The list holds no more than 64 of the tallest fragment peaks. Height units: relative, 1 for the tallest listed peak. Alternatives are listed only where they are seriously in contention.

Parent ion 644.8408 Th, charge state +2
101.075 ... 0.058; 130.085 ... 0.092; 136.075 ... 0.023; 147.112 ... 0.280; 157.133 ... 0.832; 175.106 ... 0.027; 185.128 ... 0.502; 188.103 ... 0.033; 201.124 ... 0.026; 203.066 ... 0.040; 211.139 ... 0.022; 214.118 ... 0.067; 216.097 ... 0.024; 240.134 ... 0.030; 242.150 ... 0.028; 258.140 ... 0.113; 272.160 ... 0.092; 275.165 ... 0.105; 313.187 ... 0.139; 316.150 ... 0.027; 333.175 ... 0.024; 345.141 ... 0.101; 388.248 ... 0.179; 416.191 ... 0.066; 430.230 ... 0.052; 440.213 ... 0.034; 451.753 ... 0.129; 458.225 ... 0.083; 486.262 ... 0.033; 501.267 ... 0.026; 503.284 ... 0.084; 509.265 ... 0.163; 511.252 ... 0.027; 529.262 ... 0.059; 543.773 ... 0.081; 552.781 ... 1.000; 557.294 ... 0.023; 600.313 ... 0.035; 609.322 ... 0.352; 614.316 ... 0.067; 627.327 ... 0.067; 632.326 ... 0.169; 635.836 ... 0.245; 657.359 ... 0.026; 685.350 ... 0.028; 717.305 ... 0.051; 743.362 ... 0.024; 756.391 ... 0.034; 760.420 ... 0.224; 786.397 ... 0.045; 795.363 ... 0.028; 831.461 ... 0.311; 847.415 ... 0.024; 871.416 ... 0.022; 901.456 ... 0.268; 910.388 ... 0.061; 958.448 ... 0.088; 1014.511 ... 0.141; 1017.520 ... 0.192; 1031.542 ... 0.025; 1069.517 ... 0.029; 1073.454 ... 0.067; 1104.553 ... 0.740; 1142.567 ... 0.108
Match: ALSDAAKEDLQK (99%)
Monoisotopic mass: 1287.6670 Da
Bonds covered: 10 of 11
Observed mass: 1287.667 Da
Assignments:
y1-NH3 130.085
y1 147.112
a2 157.133
b2 185.128
LS internal 201.124
SD internal 203.066
LQ internal 242.150
b3 272.160
LSD internal 316.150
SDAA internal 345.141
a5 430.230
b5-H2O 440.213
y8++ 451.753
b5 458.225
y4-NH3 486.262
a6 501.267
y4 503.284
y9++ 509.265
b6-H2O 511.252
b6 529.262
y10-H2O++ 543.773
y10++ 552.781
y11-H2O++ 600.313
y11++ 609.322
y5-H2O 614.316
y5 632.326
precursor-H2O++ 635.836
b7 657.359
y6 760.420
b8 786.397
y7 831.461
b10 1014.511
y9 1017.520
y10 1104.553
b11 1142.567

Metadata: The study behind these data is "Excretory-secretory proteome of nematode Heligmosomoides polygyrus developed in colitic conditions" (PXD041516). Biological source: Heligmosomoides polygyrus bakeri. The sample: material: excretory-secretory products; time: L4 stage (6 days post infection). Enzyme used for proteolysis: trypsin. The mass spectrometer used for acquisition was LTQ Orbitrap Elite.